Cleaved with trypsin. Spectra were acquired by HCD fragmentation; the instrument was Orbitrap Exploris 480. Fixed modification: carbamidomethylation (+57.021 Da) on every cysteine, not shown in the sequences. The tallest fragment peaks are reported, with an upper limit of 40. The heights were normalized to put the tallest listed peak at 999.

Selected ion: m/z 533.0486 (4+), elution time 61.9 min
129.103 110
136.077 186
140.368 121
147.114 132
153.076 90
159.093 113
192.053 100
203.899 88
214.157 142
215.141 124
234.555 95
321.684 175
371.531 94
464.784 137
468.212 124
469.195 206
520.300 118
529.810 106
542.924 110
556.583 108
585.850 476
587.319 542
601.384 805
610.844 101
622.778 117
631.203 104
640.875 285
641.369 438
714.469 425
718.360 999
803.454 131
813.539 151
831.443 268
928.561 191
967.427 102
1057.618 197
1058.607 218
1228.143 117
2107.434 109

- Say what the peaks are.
  y_1 (147.114) | y_5 (601.384) | y_6 (714.469) | y_7 (813.539) | y_8 (928.561) | y_8^2 (464.784) | y_9 (1057.618) | y_10^2 (585.850) | b_2 (215.141) | b_5 (587.319) | b_6 (718.360) | b_7 (831.443) | y_1-H2O (129.103) | y_9-H2O^2 (520.300) | y_11-H2O^2 (640.875) | y_11-NH3^2 (641.369) | a_7 (803.454)

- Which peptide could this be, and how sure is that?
  TLRSEMIQLEDVLGQLRK (99%)

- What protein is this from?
  E3 ubiquitin protein ligase (LOC113491748, A0A7E5V8V6), residues 403 to 420.

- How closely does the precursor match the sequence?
  A theoretical m/z of 533.0491 puts the error at -1.0 ppm.

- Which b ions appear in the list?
  b2, b5, b6 and b7.